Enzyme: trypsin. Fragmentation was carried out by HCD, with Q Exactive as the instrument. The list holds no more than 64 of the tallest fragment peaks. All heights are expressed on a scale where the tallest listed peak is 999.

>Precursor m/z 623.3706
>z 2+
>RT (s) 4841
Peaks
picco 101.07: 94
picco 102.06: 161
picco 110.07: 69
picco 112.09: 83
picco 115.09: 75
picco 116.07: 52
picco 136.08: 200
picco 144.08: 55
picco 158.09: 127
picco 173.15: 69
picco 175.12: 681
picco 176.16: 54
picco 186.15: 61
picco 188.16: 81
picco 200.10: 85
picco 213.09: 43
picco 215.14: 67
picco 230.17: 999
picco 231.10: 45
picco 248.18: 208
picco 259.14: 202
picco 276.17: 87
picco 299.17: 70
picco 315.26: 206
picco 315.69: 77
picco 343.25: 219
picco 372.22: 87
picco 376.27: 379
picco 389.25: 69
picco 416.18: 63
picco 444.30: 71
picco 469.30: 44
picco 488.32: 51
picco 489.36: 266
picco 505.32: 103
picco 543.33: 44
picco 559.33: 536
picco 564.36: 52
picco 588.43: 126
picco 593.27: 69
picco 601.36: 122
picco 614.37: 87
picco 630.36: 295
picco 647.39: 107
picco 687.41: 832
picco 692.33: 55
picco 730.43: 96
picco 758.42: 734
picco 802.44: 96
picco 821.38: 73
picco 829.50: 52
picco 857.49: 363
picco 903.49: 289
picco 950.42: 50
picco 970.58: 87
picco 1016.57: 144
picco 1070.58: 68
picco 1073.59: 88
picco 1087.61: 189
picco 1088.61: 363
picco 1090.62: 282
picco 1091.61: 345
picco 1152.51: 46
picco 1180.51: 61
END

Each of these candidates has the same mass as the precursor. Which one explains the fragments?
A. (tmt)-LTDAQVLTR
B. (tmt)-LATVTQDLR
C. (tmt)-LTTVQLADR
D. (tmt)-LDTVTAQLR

Option A.

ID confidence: 0.99
Matched peaks:
- 101.07: immonium Q
- 112.09: immonium R-NH3
- 158.09: y1-NH3
- 175.12: y1
- 200.10: internal AQ
- 215.14: internal LT
- 230.17: tag ion
- 259.14: y2-NH3
- 276.17: y2
- 299.17: internal AQV
- 315.26: a1
- 343.25: b1
- 372.22: y3-NH3
- 389.25: y3
- 416.18: internal TDAQ
- 444.30: b2
- 488.32: y4
- 559.33: b3
- 614.37: precursor-H2O++
- 630.36: b4
- 687.41: y6
- 730.43: a5
- 758.42: b5
- 802.44: y7
- 829.50: a6
- 857.49: b6
- 903.49: y8
- 970.58: b7